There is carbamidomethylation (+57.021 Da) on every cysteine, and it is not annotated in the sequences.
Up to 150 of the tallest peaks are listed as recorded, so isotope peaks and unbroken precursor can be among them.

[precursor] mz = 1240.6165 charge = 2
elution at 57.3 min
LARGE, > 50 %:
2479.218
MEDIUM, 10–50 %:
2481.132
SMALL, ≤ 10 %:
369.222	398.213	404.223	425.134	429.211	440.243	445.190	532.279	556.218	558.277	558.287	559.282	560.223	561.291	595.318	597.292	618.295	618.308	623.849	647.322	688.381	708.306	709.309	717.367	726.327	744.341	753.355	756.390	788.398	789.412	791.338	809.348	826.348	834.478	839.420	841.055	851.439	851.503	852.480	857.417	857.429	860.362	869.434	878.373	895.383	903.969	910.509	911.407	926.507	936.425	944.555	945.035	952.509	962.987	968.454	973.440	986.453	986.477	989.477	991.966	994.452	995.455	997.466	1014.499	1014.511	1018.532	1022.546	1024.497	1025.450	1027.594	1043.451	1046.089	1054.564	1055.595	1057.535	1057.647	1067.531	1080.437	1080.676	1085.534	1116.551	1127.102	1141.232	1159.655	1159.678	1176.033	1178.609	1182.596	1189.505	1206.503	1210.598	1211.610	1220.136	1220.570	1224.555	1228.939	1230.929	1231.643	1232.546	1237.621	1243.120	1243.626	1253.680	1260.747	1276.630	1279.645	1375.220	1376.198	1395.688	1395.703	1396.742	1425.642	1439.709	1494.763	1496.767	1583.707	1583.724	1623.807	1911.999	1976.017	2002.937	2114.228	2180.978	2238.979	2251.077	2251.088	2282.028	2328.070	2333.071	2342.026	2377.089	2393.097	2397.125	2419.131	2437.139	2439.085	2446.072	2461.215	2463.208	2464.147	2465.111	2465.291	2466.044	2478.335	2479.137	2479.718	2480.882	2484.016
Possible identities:
  ESDLLGELEVPVNAYYGVQTQR	probable
Mods: none; Precursor mass error: -1.9 ppm; Matched intensity: 13%; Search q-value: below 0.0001; Protein: Aspartate ammonia-lyase (aspA, A0A3M7L7V0); Location: 7-28; Precursor neutral mass: 2479.218 Da
Fragment ions: b10 1085.534, b13 1395.703, b7 744.341, b9 986.477, y7 851.439, y14 1623.807, y4 532.279, y6 688.381, b7-H2O 726.327, b5 558.277, b8-H2O 839.420, b4 445.190, b8 857.429, y8 1014.499, a10 1057.535, y13 1494.763, b6-H2O 597.292, b5 isotope 559.282, b9-H2O 968.454, b10-H2O 1067.531, y18++ 1018.532, y8-NH3 997.466, y3 404.223, b11 1182.596

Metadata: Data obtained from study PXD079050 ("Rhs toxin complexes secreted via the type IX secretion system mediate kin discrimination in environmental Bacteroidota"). The sample material stems from Chryseobacterium nematophagum. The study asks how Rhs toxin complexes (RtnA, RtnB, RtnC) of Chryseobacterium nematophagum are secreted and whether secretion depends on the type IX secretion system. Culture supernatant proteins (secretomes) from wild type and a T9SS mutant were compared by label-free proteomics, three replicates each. The sample: material: culture supernatant (secreted proteins); time: overnight culture; extract: TCA precipitation. The protease used was trypsin. The mass spectrometer was timsTOF HT.